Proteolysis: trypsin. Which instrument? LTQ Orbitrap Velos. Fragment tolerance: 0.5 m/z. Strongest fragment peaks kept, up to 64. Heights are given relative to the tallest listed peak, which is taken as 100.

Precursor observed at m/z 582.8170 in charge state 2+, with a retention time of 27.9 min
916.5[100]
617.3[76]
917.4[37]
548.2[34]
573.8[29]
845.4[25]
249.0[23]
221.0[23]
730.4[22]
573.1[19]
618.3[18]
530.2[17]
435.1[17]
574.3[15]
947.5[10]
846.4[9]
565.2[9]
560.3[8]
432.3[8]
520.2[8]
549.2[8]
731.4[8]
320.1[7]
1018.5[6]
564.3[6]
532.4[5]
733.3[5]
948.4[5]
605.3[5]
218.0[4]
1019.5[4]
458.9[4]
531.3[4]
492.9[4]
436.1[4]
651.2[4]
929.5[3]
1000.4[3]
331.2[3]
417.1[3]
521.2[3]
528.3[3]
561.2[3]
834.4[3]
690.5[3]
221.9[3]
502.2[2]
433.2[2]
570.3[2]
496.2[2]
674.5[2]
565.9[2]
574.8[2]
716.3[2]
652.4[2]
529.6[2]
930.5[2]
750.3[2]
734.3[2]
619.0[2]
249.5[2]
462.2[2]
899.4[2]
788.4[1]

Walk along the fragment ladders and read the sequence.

The precursor ion (m/z 582.8170, charge 2+) has a neutral mass of 1163.619 Da.

Take water plus a proton (19.018) as the start and read the y series from the C-terminus:
y2 218.0: +199.0 = a mass that would fit A + K/Q
y3 331.2: +113.2 = L/I
y4 432.3: +101.1 = T
y5 560.3: +128.0 = K/Q
y6 617.3: +57.0 = G
y7 730.4: +113.1 = L/I
y8 845.4: +115.0 = D
y9 916.5: +71.1 = A
From the final y ion to the full peptide (MH+): 248.1 = a mass that would fit F + T, or M(+15.99) + T

b ladder (N-terminus first), start = proton (1.007):
b2 249.0: +248.0 = a mass that would fit F + T, or M(+15.99) + T
b3 320.1: +71.1 = A
b4 435.1: +115.0 = D
b5 548.2: +113.1 = L/I
b6 605.3: +57.1 = G
b7 733.3: +128.0 = K/Q
b8 834.4: +101.1 = T
b9 947.5: +113.1 = L/I
b10 1018.5: +71.0 = A
Gap from the last b ion to MH+ - H2O: 128.1 = K/Q

So far the sequence reads (248.0 Da)ADLG(K/Q)TLA(K/Q), with masses in place of the unread parts. Mass does not tell L from I, so L stands for either.

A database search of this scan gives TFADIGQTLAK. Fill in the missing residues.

248.0 = TF (calculated 248.116)
Peptide mass: 1163.619 Da (calculated).

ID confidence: 99%
Identified fragments:
  218.0 y2
  331.2 y3
  432.3 y4
  560.3 y5
  617.3 y6
  730.4 y7
  845.4 y8
  916.5 y9
  458.9 y9 2+
  532.4 y10 2+
  249.0 b2
  320.1 b3
  435.1 b4
  548.2 b5
  605.3 b6
  733.3 b7
  834.4 b8
  947.5 b9
  1018.5 b10
  417.1 b4-H2O
  530.2 b5-H2O
  716.3 b7-NH3
  929.5 b9-H2O
  1000.4 b10-H2O
  221.0 a2
  520.2 a5
  573.8 p-H2O 2+
  433.2 y4 M+1
  436.1 b4 M+1
  531.3 b5-H2O M+1
  549.2 b5 M+1
  561.2 y5 M+1
  618.3 y6 M+1
  731.4 y7 M+1
  734.3 b7 M+1
  846.4 y8 M+1
  917.4 y9 M+1
  948.4 b9 M+1
  1019.5 b10 M+1